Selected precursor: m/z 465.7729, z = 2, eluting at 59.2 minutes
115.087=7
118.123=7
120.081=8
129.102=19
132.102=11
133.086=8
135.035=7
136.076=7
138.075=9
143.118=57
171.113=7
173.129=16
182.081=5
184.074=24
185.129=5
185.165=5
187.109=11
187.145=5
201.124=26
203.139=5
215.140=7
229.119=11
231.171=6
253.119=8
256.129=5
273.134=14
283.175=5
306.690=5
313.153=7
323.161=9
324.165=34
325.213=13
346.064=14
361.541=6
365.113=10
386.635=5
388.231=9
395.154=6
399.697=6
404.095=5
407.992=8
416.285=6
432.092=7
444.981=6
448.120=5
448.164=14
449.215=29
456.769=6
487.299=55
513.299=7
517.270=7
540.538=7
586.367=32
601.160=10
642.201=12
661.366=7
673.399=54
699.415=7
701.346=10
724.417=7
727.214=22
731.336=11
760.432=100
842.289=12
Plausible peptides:
1. GLSSVVRNV (prob. 99%)
Modified residues: none
Precursor mass error: +2.0 ppm
Intensity explained: 38%
Backbone bonds with an ion: 6 of 8
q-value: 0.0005
Protein: von Willebrand factor A domain-containing protein 8 (VWA8, A3KMH1)
Location: 994-1002
Species: Homo sapiens
Precursor neutral mass: 929.531 Da
Order not shown by the fragments: G1-L2, N8-V9
Peak assignments: y(3) +RNV (388.231), y(4) +V (487.299), y(5) +V (586.367), y(6) +S (673.399), y(7) +S (760.432), b(2) +GL (171.113), b(7) (699.415), a(2) (143.118), precursor-H2O++ (456.769)

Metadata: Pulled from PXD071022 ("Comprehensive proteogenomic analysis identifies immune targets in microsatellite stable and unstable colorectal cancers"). Taxonomy: Homo sapiens. Recorded for this sample: material: primary tumor tissue (colon); clinical group: colorectal adenocarcinoma; extract: HLA class I peptides (W6/32 immunoprecipitation). The peptides went into the measurement without being digested by a protease. The mass spectrometer used for acquisition was Orbitrap Ascend.